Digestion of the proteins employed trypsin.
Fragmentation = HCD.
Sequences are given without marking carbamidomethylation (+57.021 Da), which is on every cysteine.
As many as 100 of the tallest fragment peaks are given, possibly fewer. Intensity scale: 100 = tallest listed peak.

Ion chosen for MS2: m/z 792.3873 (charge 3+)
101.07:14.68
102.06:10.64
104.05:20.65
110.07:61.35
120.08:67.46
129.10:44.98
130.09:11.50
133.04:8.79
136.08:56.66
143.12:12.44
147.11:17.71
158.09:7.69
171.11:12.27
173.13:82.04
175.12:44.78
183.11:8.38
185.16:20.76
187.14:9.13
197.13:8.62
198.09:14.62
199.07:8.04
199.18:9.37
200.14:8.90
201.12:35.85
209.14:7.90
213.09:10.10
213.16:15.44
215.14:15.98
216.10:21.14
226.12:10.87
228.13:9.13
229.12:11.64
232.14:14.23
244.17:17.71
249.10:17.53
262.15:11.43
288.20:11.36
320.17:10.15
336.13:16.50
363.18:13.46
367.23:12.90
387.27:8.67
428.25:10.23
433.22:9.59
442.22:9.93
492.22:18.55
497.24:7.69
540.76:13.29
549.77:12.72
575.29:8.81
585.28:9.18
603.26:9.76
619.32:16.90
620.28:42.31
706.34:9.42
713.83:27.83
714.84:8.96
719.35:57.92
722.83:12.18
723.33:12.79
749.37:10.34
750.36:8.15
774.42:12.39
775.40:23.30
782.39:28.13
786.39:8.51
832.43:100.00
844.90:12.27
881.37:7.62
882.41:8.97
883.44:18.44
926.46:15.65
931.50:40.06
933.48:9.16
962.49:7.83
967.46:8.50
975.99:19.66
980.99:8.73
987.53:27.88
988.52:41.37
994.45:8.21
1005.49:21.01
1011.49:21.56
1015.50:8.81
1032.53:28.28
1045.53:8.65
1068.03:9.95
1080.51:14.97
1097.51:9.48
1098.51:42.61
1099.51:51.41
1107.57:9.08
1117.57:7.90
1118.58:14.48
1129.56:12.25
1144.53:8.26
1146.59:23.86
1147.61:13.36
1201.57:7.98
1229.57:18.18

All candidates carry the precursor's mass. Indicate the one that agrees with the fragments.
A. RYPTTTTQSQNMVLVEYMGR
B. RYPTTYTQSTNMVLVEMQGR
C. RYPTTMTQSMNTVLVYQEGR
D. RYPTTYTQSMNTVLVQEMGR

Chosen: D (RYPTTYTQSMNTVLVQEMGR). Matches among the b and y ions: 5 for A, 15 for B, 5 for C and 19 for D.

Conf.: secure, 99%
Fragment assignments:
  101.07 imm Q
  102.06 imm E
  104.05 imm M
  136.08 imm Y
  158.09 y1-NH3
  173.13 internal TV-CO
  175.12 y1
  183.11 internal TV-H2O
  185.16 internal VL-CO
  198.09 internal QS-H2O
  200.14 internal VQ-CO
  201.12 internal TV
  213.16 internal VL
  216.10 internal QS
  228.13 internal VQ
  232.14 y2
  320.17 b2
  363.18 y3
  428.25 internal NTVL
  433.22 b7-H2O^2+
  442.22 b7^2+
  492.22 y4
  497.24 b8-H2O^2+
  540.76 b9-H2O^2+
  549.77 b9^2+
  603.26 y5-NH3
  619.32 b5
  620.28 y5
  713.83 b12-H2O^2+
  719.35 y6
  722.83 b12^2+
  782.39 b6
  786.39 prec-H2O^3+
  832.43 y7
  883.44 b7
  931.50 y8
  994.45 b8-NH3
  1011.49 b8
  1080.51 b9-H2O
  1098.51 b9
  1099.51 b9 isotope
  1129.56 y10-NH3
  1146.59 y10
  1201.57 a10
  1229.57 b10